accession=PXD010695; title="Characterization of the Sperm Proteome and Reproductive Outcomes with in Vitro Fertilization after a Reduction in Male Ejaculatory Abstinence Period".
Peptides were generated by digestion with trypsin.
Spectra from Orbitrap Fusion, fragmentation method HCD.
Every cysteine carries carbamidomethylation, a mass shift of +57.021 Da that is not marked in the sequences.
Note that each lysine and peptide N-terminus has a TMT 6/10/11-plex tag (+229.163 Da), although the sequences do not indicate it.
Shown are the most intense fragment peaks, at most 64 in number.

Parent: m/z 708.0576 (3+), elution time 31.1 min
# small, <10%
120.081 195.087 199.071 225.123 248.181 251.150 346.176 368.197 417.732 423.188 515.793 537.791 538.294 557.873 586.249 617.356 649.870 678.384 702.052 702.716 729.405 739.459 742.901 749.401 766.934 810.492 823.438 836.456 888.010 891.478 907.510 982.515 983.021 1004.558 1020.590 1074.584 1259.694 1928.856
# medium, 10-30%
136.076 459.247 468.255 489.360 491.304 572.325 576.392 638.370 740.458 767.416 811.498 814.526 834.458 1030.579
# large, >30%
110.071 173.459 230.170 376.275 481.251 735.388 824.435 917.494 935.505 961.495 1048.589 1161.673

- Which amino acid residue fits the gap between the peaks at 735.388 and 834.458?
  The match is valine (V): gap 99.070, residue mass 99.068.

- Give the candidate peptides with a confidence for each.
  NDIYVTLIHGEFDK - secure, 99%

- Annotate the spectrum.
  376.28  y_1
491.30  y_2
638.37  y_3
767.42  y_4
824.44  y_5
961.50  y_6
481.25  y_6++
1074.58  y_7
537.79  y_7++
572.33  b_3
735.39  b_4
834.46  b_5
935.51  b_6
1048.59  b_7
1161.67  b_8
649.87  b_9++
678.38  b_10++
742.90  b_11++
749.40  y_4-H2O
917.49  b_6-H2O
1030.58  b_7-H2O
907.51  a_6
1020.59  a_7
702.05  precursor-H2O+++
195.09  internal HG
251.15  internal IH
110.07  immonium H
120.08  immonium F
136.08  immonium Y
230.17  cleaved tag
538.29  y_7++ 13C

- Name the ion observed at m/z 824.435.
  The identity of the m/z 824.435 peak is y_5: the last 5 residues (GEFDK), charge 1+.

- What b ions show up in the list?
  b3, b4, b5, b6, b7, b8, b9, b10 and b11.

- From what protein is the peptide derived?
  Dedicator of cytokinesis protein 5 (DOCK5, Q9H7D0), residues 444 to 457.

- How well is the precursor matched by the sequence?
  The calculated m/z is 708.0577, so the error is -0.1 ppm.